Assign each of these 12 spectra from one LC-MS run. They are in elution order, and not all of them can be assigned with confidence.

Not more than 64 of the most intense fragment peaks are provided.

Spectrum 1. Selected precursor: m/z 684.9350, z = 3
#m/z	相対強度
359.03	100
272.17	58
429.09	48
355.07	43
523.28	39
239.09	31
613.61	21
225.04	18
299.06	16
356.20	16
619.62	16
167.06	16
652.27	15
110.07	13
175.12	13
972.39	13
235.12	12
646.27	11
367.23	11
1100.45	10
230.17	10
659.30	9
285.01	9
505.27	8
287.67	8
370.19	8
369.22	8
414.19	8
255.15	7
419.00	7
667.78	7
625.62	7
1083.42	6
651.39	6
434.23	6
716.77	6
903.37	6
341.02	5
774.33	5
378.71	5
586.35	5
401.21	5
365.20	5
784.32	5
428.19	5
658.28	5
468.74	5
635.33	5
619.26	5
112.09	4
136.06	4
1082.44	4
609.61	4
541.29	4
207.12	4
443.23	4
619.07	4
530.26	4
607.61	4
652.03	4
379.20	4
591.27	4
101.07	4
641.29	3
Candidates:
  [+229.1629]-HSS[+79.9663]PHQS[+79.9663]EDEEEPR	more likely than not
  [+229.1629]-HS[+79.9663]SPHQS[+79.9663]EDEEEPR	less likely
The doubt is over which residue is modified.
Annotated peaks (first sequence): 272.17 is y(2) | 523.28 is b(3)-H3PO4 | 652.27 is p-H3PO4+++ | 110.07 is Imm-H | 175.12 is y(1) | 972.39 is y(8)-H3PO4 | 367.23 is b(1) | 1100.45 is y(9)-H3PO4 | 230.17 is cleaved tag | 659.30 is y(5) | 255.15 is y(2)-NH3 | 667.78 is y(11)-H3PO4++ | 716.77 is y(11)++ | 903.37 is y(7) | 774.33 is y(6) | 401.21 is y(3) | 428.19 is b(5)++ | 619.26 is y(10)-H3PO4++ | 112.09 is Imm-R-NH3 | 443.23 is b(6)-H3PO4++ | 530.26 is y(4) | 379.20 is b(5)-H3PO4++ | 101.07 is Imm-Q | 641.29 is y(5)-H2O

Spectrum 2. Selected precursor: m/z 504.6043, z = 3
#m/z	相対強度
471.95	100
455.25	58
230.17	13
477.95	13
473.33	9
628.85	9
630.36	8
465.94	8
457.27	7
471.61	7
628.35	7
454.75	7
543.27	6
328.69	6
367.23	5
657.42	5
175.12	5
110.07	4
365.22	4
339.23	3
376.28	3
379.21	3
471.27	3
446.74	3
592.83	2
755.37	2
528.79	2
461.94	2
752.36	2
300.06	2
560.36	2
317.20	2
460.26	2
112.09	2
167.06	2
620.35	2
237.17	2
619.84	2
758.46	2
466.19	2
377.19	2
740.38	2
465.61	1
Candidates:
  [+229.1629]-SNS[+79.9663]RTPSPK[+229.1629]	more likely than not
  [+229.1629]-S[+79.9663]NSRTPSPK[+229.1629]	less likely
  [+229.1629]-SNSRT[+79.9663]PSPK[+229.1629]	less likely
The doubt is over which residue is modified.
Annotated peaks (first sequence): 471.95 is p-H3PO4+++ | 230.17 is cleaved tag | 473.33 is y(2) | 328.69 is b(4)-H3PO4++ | 657.42 is y(4) | 376.28 is y(1) | 379.21 is b(5)-H3PO4++ | 560.36 is y(3) | 317.20 is b(1) | 112.09 is Imm-R-NH3 | 237.17 is y(2)++ | 758.46 is y(5)

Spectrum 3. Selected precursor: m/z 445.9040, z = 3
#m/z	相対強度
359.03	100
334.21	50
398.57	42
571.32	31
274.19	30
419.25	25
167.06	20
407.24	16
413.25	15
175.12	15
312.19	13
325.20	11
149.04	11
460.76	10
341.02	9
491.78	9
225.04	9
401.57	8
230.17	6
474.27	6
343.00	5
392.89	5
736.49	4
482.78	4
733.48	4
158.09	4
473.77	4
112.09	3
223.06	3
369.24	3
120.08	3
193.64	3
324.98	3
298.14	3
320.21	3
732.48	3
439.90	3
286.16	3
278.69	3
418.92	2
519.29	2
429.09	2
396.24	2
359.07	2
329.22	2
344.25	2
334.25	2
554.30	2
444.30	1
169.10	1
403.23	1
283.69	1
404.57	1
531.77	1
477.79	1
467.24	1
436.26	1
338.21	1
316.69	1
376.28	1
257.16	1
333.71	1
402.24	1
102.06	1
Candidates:
  [+229.1629]-RPTT[+79.9663]PAEVR	about even
  [+229.1629]-RPT[+79.9663]TPAEVR	about even
The doubt is over which residue is modified.
Annotated peaks (first sequence): 334.21 is b(4)-H3PO4++ | 571.32 is y(5) | 274.19 is y(2) | 413.25 is p-H3PO4+++ | 175.12 is y(1) | 230.17 is cleaved tag | 474.27 is y(4) | 482.78 is b(7)-H3PO4++ | 158.09 is y(1)-NH3 | 112.09 is Imm-R-NH3 | 193.64 is b(1)++ | 298.14 is int PAE | 439.90 is p-H2O+++ | 286.16 is y(5)++ | 554.30 is y(5)-NH3 | 403.23 is y(3) | 283.69 is b(3)-H2O++ | 531.77 is b(7)++ | 467.24 is b(6)++ | 257.16 is y(2)-NH3 | 102.06 is Imm-E

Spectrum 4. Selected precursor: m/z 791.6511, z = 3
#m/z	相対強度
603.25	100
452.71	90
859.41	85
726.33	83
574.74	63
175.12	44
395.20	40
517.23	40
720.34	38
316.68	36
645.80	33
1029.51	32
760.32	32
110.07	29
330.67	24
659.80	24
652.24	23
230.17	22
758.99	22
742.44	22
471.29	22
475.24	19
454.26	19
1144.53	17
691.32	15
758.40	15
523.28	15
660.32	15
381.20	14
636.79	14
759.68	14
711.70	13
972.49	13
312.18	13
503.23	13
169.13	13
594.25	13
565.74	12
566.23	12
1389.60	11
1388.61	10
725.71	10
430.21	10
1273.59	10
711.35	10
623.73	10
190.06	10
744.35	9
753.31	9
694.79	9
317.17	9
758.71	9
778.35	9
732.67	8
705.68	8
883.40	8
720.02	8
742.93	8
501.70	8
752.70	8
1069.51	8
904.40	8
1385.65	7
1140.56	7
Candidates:
  [+229.1629]-SHS[+79.9663]HEDEDGIVS[+79.9663]SEYHR	more likely than not
  [+229.1629]-S[+79.9663]HSHEDEDGIVS[+79.9663]SEYHR	less likely
The doubt is over which residue is modified.
Annotated peaks (first sequence): 603.25 is b(3)-H2O | 452.71 is b(6)-H3PO4++ | 859.41 is y(7)-H3PO4 | 574.74 is b(8)-H3PO4++ | 175.12 is y(1) | 395.20 is b(5)-H3PO4++ | 517.23 is b(7)-H3PO4++ | 1029.51 is y(9)-H3PO4 | 110.07 is Imm-H | 330.67 is b(4)-H3PO4++ | 659.80 is b(10)-H3PO4++ | 652.24 is b(9)++ | 230.17 is cleaved tag | 758.99 is p-H3PO4+++ | 475.24 is y(3) | 454.26 is b(2) | 1144.53 is y(10)-H3PO4 | 691.32 is y(5) | 523.28 is b(3)-H3PO4 | 972.49 is y(8)-H3PO4 | 312.18 is y(2) | 1388.61 is y(12)-H3PO4 | 430.21 is y(7)-H3PO4++ | 1273.59 is y(11)-H3PO4 | 623.73 is b(8)++ | 501.70 is b(6)++ | 904.40 is b(6)-H3PO4

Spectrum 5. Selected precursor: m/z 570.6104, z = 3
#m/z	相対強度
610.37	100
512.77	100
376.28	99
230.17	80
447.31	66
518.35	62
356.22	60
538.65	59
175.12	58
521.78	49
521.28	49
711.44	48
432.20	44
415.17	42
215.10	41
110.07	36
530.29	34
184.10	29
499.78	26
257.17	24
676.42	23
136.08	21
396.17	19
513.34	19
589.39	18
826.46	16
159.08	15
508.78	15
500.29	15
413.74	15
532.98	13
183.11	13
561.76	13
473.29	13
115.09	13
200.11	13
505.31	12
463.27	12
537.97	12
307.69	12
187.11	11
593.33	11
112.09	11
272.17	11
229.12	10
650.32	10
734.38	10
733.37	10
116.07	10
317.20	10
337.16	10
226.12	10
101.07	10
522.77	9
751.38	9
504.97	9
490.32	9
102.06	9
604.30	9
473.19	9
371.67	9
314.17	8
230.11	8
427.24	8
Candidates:
  [+229.1629]-SMS[+79.9663]SSSSASAAAK[+229.1629]	about even
  [+229.1629]-SMSS[+79.9663]SSSASAAAK[+229.1629]	less likely
  [+229.1629]-SMSSS[+79.9663]SSASAAAK[+229.1629]	less likely
  [+229.1629]-SMSSSS[+79.9663]SASAAAK[+229.1629]	less likely
The doubt is over which residue is modified.
Annotated peaks (first sequence): 376.28 is y(1) | 230.17 is cleaved tag | 447.31 is y(2) | 518.35 is y(3) | 676.42 is y(5) | 589.39 is y(4) | 317.20 is b(1) | 604.30 is b(4)-H3PO4

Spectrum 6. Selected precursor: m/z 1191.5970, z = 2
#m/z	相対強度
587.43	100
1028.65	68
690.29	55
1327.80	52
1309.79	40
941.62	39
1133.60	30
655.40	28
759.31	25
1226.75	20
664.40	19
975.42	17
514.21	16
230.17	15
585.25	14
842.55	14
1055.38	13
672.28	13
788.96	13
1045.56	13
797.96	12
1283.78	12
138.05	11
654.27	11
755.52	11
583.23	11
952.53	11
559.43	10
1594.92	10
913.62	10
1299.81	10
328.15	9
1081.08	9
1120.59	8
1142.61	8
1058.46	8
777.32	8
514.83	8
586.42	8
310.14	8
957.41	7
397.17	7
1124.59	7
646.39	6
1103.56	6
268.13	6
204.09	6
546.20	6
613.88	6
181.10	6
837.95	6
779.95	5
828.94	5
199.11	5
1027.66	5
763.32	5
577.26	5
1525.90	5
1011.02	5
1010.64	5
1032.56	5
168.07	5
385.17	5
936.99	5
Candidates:
  [+229.1629]-K[+229.1629]PASVSPTTPTS[+79.9663]PTEGEAS	almost certain
Annotated peaks: 587.43 is b(1) | 1028.65 is b(6) | 690.29 is y(7) | 1327.80 is b(9) | 1309.79 is b(9)-H2O | 941.62 is b(5) | 655.40 is b(9)-H2O++ | 759.31 is y(8)-H3PO4 | 1226.75 is b(8) | 664.40 is b(9)++ | 514.21 is int PTEGE | 230.17 is cleaved tag | 585.25 is int PTEGEA | 842.55 is b(4) | 1055.38 is y(10) | 672.28 is y(7)-H2O | 797.96 is b(12)-H3PO4++ | 755.52 is b(3) | 559.43 is a(1) | 1594.92 is b(12)-H3PO4 | 913.62 is a(5) | 1299.81 is a(9) | 328.15 is int PTE | 1142.61 is p-H3PO4++ | 1058.46 is y(11)-H3PO4 | 310.14 is int PTE-H2O | 957.41 is y(10)-H3PO4 | 1103.56 is b(17)++ | 181.10 is int PT-H2O | 837.95 is b(12)-H2O++ | 199.11 is int PT | 1525.90 is b(11) | 1010.64 is b(6)-H2O | 385.17 is int PTEG | 936.99 is b(14)-H2O++

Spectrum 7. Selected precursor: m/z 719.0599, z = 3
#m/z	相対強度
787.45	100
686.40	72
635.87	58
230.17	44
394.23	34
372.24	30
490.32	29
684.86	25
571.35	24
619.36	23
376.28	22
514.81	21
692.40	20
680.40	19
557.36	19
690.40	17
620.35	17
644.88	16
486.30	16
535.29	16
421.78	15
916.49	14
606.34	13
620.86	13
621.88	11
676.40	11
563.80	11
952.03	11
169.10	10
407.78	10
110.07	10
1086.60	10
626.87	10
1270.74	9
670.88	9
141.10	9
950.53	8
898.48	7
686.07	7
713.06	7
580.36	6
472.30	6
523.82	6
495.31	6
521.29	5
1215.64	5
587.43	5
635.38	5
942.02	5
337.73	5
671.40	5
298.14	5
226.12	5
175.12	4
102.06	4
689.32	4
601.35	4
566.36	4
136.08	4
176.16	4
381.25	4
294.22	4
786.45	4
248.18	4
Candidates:
  [+229.1629]-K[+229.1629]SS[+79.9663]VEGLEPAENK[+229.1629]	highly likely
Annotated peaks: 787.45 is y(5) | 686.40 is p-H3PO4+++ | 635.87 is b(8)-H3PO4++ | 230.17 is cleaved tag | 394.23 is y(5)++ | 372.24 is b(3)-H3PO4++ | 490.32 is y(2) | 684.86 is b(8)++ | 571.35 is b(7)-H3PO4++ | 619.36 is y(3) | 376.28 is y(1) | 514.81 is b(6)-H3PO4++ | 690.40 is y(4) | 486.30 is b(5)-H3PO4++ | 535.29 is b(5)++ | 421.78 is b(4)-H3PO4++ | 916.49 is y(6) | 563.80 is b(6)++ | 169.10 is int PA | 1086.60 is y(8) | 1270.74 is b(8)-H3PO4 | 141.10 is int PA-CO | 898.48 is y(6)-H2O | 713.06 is p-H2O+++ | 1215.64 is y(9) | 587.43 is b(1) | 337.73 is b(2)++ | 298.14 is int EPA | 102.06 is Imm-E | 601.35 is y(3)-H2O | 294.22 is b(1)++

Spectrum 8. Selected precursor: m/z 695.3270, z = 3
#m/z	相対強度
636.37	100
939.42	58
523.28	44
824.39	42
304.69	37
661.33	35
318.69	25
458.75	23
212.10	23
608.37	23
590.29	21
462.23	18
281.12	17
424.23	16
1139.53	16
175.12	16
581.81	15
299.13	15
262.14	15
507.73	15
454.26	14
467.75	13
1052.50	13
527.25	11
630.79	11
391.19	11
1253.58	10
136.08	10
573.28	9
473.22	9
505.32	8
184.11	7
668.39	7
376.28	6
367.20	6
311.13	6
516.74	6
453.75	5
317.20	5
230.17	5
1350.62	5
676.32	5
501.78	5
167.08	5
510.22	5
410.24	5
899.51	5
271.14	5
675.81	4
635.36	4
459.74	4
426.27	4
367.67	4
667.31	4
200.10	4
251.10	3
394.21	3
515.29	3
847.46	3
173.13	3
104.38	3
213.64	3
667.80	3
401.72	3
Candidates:
  [+229.1629]-SHS[+79.9663]LPNSLDYAQASER	almost certain
Annotated peaks: 636.37 is b(4)-H3PO4 | 939.42 is y(8) | 523.28 is b(3)-H3PO4 | 824.39 is y(7) | 661.33 is y(6) | 318.69 is b(4)-H3PO4++ | 212.10 is int PN | 590.29 is y(5) | 462.23 is y(4) | 281.12 is int PNS-H2O | 424.23 is b(6)-H3PO4++ | 1139.53 is y(10) | 175.12 is y(1) | 581.81 is b(9)-H3PO4++ | 299.13 is int PNS | 262.14 is b(3)-H3PO4++ | 507.73 is b(7)-H2O++ | 454.26 is b(2) | 467.75 is b(7)-H3PO4++ | 1052.50 is y(9) | 527.25 is int PNSLD | 630.79 is b(9)++ | 391.19 is y(3) | 1253.58 is y(11) | 136.08 is Imm-Y | 573.28 is b(8)++ | 473.22 is b(6)++ | 184.11 is int PN-CO | 311.13 is b(3)++ | 516.74 is b(7)++ | 317.20 is b(1) | 230.17 is cleaved tag | 1350.62 is y(12) | 676.32 is y(12)++ isotope | 271.14 is int AQA | 675.81 is y(12)++ | 426.27 is a(2) | 367.67 is b(4)++ | 667.31 is y(12)-NH3++ | 200.10 is int AQ | 847.46 is b(6)-H3PO4

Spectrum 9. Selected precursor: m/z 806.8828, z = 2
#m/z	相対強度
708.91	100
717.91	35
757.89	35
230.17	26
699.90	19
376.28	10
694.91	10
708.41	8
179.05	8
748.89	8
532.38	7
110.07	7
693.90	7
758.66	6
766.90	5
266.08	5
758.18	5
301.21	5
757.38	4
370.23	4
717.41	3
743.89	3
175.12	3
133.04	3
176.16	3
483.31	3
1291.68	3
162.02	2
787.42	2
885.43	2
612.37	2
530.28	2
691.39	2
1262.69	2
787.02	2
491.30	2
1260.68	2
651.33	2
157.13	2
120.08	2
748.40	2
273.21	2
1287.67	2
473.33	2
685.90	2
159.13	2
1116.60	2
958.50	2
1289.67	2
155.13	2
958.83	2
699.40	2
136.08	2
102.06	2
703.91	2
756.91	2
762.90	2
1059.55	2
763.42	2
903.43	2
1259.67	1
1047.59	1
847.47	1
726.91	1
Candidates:
  [+229.1629]-AS[+79.9663]LSS[+79.9663]MDRK[+229.1629]	more likely than not
  [+229.1629]-AS[+79.9663]LS[+79.9663]SMDRK[+229.1629]	less likely
The doubt is over which residue is modified.
Annotated peaks (first sequence): 757.89 is p-H3PO4++ | 230.17 is cleaved tag | 376.28 is y(1) | 532.38 is y(2) | 301.21 is b(1) | 370.23 is b(2)-H3PO4 | 483.31 is b(3)-H3PO4 | 273.21 is a(1) | 1047.59 is y(7)-H3PO4 | 847.47 is y(5)-H3PO4

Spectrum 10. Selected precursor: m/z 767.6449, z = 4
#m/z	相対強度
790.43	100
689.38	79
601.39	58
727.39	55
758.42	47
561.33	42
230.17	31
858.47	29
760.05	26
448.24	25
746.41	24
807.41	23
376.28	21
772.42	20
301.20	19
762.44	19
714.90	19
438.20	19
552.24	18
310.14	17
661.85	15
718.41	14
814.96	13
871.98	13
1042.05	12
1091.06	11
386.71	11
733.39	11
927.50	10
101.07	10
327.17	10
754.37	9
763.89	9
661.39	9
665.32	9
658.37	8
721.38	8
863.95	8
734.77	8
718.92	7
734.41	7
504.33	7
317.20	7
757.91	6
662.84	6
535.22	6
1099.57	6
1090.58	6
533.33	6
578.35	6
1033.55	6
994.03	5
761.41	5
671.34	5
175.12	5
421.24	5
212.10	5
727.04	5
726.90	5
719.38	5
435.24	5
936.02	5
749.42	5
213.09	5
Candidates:
  [+229.1629]-SMLQTPPDQNLSGSK[+229.1629]S[+79.9663]PC[+57.0215]PQK[+229.1629]	highly likely
  [+229.1629]-SMLQTPPDQNLSGS[+79.9663]K[+229.1629]SPC[+57.0215]PQK[+229.1629]	less likely
The doubt is over which residue is modified.
Annotated peaks (first sequence): 790.43 is b(5) | 689.38 is b(4) | 601.39 is y(3) | 758.42 is y(10)-H3PO4++ | 561.33 is b(3) | 230.17 is cleaved tag | 858.47 is y(5) | 760.05 is y(16)+++ | 448.24 is b(2) | 807.41 is y(10)++ | 376.28 is y(1) | 772.42 is b(5)-H2O | 301.20 is y(3)++ | 762.44 is a(5) | 714.90 is y(9)-H3PO4++ | 438.20 is int PPDQ | 552.24 is int PPDQN | 310.14 is int PPD | 814.96 is y(11)-H3PO4++ | 871.98 is y(12)-H3PO4++ | 1042.05 is y(15)-H3PO4++ | 927.50 is y(6)-H3PO4 | 101.07 is Imm-Q | 327.17 is int QTP | 763.89 is y(9)++ | 661.39 is a(4) | 863.95 is y(11)++ | 504.33 is y(2) | 317.20 is b(1) | 1099.57 is b(8) | 1090.58 is y(16)-H3PO4++ | 533.33 is a(3) | 761.41 is y(4) | 936.02 is y(13)-H3PO4++ | 213.09 is int PD

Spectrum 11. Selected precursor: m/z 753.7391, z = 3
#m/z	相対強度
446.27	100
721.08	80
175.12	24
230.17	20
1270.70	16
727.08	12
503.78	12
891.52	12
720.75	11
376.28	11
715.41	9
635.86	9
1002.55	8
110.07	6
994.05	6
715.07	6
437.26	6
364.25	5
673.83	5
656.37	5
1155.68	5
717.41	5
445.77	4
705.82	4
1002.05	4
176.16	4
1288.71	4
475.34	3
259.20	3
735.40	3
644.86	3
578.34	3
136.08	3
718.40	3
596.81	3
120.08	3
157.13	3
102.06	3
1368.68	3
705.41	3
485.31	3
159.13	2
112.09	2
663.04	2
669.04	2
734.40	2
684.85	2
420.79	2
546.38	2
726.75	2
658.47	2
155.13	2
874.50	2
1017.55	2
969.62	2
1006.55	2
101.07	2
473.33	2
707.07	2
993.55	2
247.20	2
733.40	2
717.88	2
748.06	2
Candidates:
  [+229.1629]-AK[+229.1629]S[+79.9663]IEADDPFK[+229.1629]DR	almost certain
Annotated peaks: 446.27 is y(5)++ | 721.08 is p-H3PO4+++ | 175.12 is y(1) | 230.17 is cleaved tag | 1270.70 is b(8)-H3PO4 | 503.78 is y(6)++ | 891.52 is y(5) | 635.86 is b(8)-H3PO4++ | 994.05 is b(12)-H3PO4++ | 437.26 is y(5)-H2O++ | 364.25 is b(3)-H3PO4++ | 1155.68 is b(7)-H3PO4 | 717.41 is int DPFK[+229.1629] | 578.34 is b(7)-H3PO4++ | 596.81 is y(8)++ | 120.08 is Imm-F | 102.06 is Imm-E | 1368.68 is b(8) | 485.31 is b(5)-H3PO4++ | 112.09 is Imm-R-NH3 | 684.85 is b(8)++ | 420.79 is b(4)-H3PO4++ | 658.47 is b(2) | 874.50 is y(5)-NH3 | 969.62 is b(5)-H3PO4 | 1006.55 is y(6) | 717.88 is y(10)++ | 748.06 is p-NH3+++

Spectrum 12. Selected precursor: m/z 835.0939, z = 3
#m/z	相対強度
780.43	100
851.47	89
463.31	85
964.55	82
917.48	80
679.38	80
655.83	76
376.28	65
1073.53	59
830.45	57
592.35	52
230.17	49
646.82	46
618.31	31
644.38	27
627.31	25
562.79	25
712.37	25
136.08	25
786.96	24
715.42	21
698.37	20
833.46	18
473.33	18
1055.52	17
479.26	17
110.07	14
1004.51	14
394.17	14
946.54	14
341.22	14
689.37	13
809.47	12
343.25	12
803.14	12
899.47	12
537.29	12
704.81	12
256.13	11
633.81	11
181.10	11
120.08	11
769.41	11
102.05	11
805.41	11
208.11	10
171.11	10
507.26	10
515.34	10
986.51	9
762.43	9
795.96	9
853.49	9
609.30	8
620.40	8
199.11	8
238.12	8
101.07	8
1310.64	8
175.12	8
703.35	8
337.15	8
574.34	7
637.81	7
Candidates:
  [+229.1629]-LTAEADSSS[+79.9663]PTGILATSESK[+229.1629]	highly likely
  [+229.1629]-LTAEADSSSPT[+79.9663]GILATSESK[+229.1629]	less likely
The doubt is over which residue is modified.
Annotated peaks (first sequence): 780.43 is y(5) | 851.47 is y(6) | 463.31 is y(2) | 964.55 is y(7) | 917.48 is b(7) | 679.38 is y(4) | 376.28 is y(1) | 1073.53 is b(9)-H3PO4 | 830.45 is b(6) | 592.35 is y(3) | 230.17 is cleaved tag | 644.38 is b(4) | 715.42 is b(5) | 833.46 is y(6)-H2O | 1004.51 is b(8) | 946.54 is y(7)-H2O | 343.25 is b(1) | 899.47 is b(7)-H2O | 256.13 is int PTG | 181.10 is int PT-H2O | 102.05 is Imm-E | 171.11 is int GI | 515.34 is b(3) | 199.11 is int PT | 238.12 is int PTG-H2O | 574.34 is y(3)-H2O

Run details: The sample comes from Mus musculus. The study maps protein phosphorylation in mouse liver at day 5 after partial hepatectomy, the termination phase of liver regeneration. It compares this with control liver. Samples were TMT-labelled and pooled, fractionated by high-pH reverse-phase chromatography, and phosphopeptides were enriched before LC-MS/MS. Experimental condition: material: liver; extract: phosphopeptides (IMAC enrichment). The proteins underwent trypsin digestion. Data were collected with HCD fragmentation on Q Exactive Plus.